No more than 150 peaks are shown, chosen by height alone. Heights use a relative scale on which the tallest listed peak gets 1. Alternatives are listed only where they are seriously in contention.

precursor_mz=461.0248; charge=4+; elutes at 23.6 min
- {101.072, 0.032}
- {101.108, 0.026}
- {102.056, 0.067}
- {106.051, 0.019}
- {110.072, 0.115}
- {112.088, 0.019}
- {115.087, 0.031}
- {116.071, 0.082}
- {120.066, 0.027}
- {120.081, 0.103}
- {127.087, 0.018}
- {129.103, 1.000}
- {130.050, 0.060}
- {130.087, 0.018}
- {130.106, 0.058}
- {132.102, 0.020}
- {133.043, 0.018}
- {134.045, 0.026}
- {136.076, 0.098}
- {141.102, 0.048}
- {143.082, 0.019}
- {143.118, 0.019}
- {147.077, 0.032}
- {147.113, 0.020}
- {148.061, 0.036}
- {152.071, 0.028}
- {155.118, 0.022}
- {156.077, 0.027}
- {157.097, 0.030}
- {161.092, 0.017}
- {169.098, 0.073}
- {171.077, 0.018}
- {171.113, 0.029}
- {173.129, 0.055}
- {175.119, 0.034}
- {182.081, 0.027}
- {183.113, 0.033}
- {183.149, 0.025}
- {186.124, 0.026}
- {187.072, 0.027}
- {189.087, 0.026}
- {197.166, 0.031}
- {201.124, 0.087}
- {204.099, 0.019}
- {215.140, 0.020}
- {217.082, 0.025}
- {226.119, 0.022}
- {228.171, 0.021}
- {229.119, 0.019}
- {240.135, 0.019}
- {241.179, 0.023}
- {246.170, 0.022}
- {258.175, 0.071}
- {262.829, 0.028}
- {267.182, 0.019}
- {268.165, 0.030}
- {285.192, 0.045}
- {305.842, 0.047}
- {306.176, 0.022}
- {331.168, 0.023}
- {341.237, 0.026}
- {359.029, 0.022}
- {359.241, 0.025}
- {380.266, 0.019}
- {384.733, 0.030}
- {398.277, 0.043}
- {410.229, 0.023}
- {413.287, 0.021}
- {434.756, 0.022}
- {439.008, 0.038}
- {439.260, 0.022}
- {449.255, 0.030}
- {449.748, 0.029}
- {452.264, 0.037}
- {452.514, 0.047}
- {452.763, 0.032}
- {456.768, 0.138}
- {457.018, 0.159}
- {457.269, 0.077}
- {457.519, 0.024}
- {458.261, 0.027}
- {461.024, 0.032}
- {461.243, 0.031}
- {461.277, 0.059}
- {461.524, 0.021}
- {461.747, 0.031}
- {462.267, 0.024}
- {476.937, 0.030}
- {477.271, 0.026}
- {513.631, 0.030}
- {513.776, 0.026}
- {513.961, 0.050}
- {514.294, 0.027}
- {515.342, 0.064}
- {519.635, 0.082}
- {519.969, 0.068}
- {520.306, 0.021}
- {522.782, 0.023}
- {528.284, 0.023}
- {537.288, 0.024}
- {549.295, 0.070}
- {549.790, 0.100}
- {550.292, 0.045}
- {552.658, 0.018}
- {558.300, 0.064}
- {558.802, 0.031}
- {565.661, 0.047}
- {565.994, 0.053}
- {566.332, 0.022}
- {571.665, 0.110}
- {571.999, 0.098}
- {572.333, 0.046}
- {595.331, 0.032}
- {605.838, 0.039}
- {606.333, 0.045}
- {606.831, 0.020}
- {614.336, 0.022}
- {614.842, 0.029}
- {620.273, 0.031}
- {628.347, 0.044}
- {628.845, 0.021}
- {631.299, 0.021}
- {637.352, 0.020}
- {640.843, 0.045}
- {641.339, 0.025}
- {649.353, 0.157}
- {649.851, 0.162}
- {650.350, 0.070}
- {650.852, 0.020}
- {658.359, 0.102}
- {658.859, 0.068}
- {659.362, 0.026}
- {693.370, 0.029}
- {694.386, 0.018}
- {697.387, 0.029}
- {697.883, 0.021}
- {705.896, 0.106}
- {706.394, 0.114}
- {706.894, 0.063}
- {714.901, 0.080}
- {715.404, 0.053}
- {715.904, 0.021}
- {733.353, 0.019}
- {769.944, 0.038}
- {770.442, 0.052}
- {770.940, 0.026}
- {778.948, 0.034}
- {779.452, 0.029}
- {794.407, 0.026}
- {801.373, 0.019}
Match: KGVKLSIAEERDRRLA (prob. 99%)
Modifications: none; Cleavages seen: 12 of 15; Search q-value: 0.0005; Measured neutral mass: 1840.070 Da; Specificity: one end was not made by the enzyme
Assignments:
- 101.108: a1
- 102.056: imm. E
- 112.088: imm. R-NH3
- 169.098: b2-NH3
- 186.124: b2
- 258.175: y4++
- 262.829: y6+++
- 267.182: b3-H2O
- 268.165: b3-NH3
- 285.192: b3
- 305.842: y7+++
- 306.176: y7+++ 13C
- 359.241: y3
- 384.733: y6-H2O++
- 398.277: internal GVKL
- 410.229: y10+++
- 413.287: b4
- 449.255: y7-H2O++
- 449.748: y7-NH3++
- 456.768: prec-NH3++++
- 457.018: prec-NH3++++ 13C
- 457.269: prec-NH3++++ 13C2
- 457.519: prec-NH3++++ 13C3
- 458.261: y7++
- 461.024: prec++++
- 461.277: prec++++ 13C
- 461.524: prec++++ 13C2
- 476.937: y12+++
- 477.271: y12+++ 13C
- 513.776: y8-H2O++
- 515.342: y4
- 519.635: y13+++
- 519.969: y13+++ 13C
- 520.306: y13+++ 13C2
- 522.782: y8++
- 549.295: y9-H2O++
- 549.790: y9-NH3++
- 550.292: y9-NH3++ 13C
- 552.658: y14+++
- 558.300: y9++
- 558.802: y9++ 13C
- 571.665: y15+++
- 571.999: y15+++ 13C
- 572.333: y15+++ 13C2
- 605.838: y10-H2O++
- 606.333: y10-NH3++
- 606.831: y10-NH3++ 13C
- 614.842: y10++
- 649.353: y11-H2O++
- 649.851: y11-NH3++
- 650.350: y11-NH3++ 13C
- 650.852: y11-NH3++ 13C2
- 658.359: y11++
- 658.859: y11++ 13C
- 659.362: y11++ 13C2
- 705.896: y12-H2O++
- 706.394: y12-NH3++
- 706.894: y12-NH3++ 13C
- 714.901: y12++
- 715.404: y12++ 13C
- 715.904: y12++ 13C2
- 769.944: y13-H2O++
- 770.442: y13-NH3++
- 770.940: y13-NH3++ 13C
- 778.948: y13++
- 779.452: y13++ 13C

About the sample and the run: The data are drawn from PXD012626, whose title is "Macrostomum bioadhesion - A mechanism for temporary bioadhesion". Sample: Macrostomum lignano. Conditions of this sample: strain: DV1; material: tail tissue; extract: deglycosylated. The peptides result from digestion with Lys-N. Fragmentation: HCD; instrument: Q Exactive.